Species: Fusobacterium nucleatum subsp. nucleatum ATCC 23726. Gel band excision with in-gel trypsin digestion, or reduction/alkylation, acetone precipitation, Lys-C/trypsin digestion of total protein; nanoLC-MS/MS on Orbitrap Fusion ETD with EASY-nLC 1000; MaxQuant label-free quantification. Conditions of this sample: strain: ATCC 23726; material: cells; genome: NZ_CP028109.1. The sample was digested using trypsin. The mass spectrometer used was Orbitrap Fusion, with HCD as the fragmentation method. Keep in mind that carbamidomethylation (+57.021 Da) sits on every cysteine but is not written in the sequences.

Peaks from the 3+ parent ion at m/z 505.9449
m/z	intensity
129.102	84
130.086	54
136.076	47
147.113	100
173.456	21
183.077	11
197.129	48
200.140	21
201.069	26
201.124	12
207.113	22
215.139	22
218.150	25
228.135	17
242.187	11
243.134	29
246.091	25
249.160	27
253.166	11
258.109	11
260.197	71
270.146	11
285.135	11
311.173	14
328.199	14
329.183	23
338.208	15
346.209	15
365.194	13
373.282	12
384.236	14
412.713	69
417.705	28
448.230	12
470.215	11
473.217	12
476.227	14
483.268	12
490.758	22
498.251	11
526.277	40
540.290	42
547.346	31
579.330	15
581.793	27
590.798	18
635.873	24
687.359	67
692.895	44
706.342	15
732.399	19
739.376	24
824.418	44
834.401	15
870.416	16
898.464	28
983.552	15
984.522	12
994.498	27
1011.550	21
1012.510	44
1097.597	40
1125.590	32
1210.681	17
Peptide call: MNIRPEEVSSIIK
Conf.: very high
Modifications: none | Formula: C65H114N18O21S | Bonds covered: 8 of 12 | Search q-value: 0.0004 | Protein: ATP synthase subunit alpha (atpA, Q8RGE0) | Order taken from the database: R4-E7
Assigned peaks: y1-H2O (129.102), y1-NH3 (130.086), y1 (147.113), y2-H2O (242.187), b2 (246.091), y2 (260.197), y3 (373.282), internal-NIR (384.236), b4-NH3 (498.251), y5 (547.346), y10++ (579.330), y11++ (635.873), y12++ (692.895), b7 (870.416), y9-H2O (983.552), y9-NH3 (984.522)